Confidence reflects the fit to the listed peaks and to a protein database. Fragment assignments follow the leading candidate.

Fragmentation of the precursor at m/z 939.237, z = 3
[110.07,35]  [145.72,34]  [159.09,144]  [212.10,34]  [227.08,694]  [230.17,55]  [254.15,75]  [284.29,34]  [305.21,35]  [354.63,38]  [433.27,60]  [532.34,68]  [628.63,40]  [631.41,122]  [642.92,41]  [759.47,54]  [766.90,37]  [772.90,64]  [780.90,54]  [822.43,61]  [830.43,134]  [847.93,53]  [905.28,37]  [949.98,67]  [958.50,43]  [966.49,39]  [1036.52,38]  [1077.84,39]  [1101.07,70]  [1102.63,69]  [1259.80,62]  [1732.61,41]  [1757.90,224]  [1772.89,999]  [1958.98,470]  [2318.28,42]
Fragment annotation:
433.27	b1 +(+304.21)-Q
532.34	b2 +V
631.41	b3 +V
759.47	b4 +Q
305.21	tag ion
Proposed sequence: (+304.21)-QVVQLDNPFVLLFDK(+304.21)K(+304.21)
P(correct): 90%
Modified residues: a TMTpro tag on the N-terminus, a TMTpro tag on K15 and a TMTpro tag on K16
Explained intensity: 8%
Measured neutral mass: 2814.689 Da
Residues whose order the peaks leave open: L5-K16

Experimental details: For digestion, trypsin was used. MS instrument: Orbitrap Exploris 480. These are deconvoluted peaks, so an ion of higher charge, the precursor included, can appear at its 1+ m/z.